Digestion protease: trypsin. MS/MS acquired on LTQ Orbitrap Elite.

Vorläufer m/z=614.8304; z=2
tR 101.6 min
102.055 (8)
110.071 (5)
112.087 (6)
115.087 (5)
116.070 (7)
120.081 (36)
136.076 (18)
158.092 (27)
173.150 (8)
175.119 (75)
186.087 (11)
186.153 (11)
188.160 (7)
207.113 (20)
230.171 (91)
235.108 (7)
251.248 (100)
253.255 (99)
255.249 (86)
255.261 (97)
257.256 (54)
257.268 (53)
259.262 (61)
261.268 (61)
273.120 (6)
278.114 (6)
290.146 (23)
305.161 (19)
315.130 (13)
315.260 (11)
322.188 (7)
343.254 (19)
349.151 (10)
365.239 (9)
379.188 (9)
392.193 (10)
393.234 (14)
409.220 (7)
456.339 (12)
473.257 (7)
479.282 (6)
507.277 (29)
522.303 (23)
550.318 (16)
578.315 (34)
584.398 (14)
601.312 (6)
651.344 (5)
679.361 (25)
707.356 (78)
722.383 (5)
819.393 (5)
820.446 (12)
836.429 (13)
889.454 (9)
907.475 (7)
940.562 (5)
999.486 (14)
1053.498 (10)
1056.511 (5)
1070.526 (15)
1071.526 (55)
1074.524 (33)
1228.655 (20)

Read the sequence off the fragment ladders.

The precursor is at m/z 614.8304, its charge is 2+, and its neutral mass is 1227.646 Da.

y ions: C-terminus first, starting mass water plus a proton (19.018):
y1 175.119: +156.101 = R
y2 322.188: +147.069 = F
y3 409.220: +87.032 = S
y4 522.303: +113.083 = L/I
y5 651.344: +129.041 = E
y6 722.383: +71.039 = A
y7 836.429: +114.046 = N
From the final y ion to the whole peptide (MH+): 392.22 = Y with the terminal +229.16

With a proton (1.007) as the starting point, the b ladder from the N-terminus reads:
b1 393.234: +392.227 = Y with the terminal +229.16
b2 507.277: +114.043 = N
b3 578.315: +71.038 = A
b4 707.356: +129.041 = E
b5 820.446: +113.090 = L/I
b6 907.475: +87.029 = S
Last b ion to MH+ minus water: 303.17 = tentatively F + R, order unknown

Record: peptide [TMT6plex]-YNAELSFR, matched; mass 1227.645 Da, calculated. The steps do not tell L from I, so the letters chosen there are not shown by the ladders.

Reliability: 0.99
Ions assigned: y1 at 175.119 | y2 at 322.188 | y3 at 409.220 | y4 at 522.303 | y5 at 651.344 | y6 at 722.383 | y7 at 836.429 | b1 at 393.234 | b2 at 507.277 | b3 at 578.315 | b4 at 707.356 | b5 at 820.446 | b6 at 907.475 | y1-NH3 at 158.092 | y2-NH3 at 305.161 | y3-NH3 at 392.193 | y7-NH3 at 819.393 | a1 at 365.239 | a2 at 479.282 | a3 at 550.318 | a4 at 679.361 | prec at 1228.655 | int NAE at 315.130 | immonium E at 102.055 | immonium R-NH3 at 112.087 | immonium F at 120.081 | immonium Y at 136.076 | tag ion at 230.171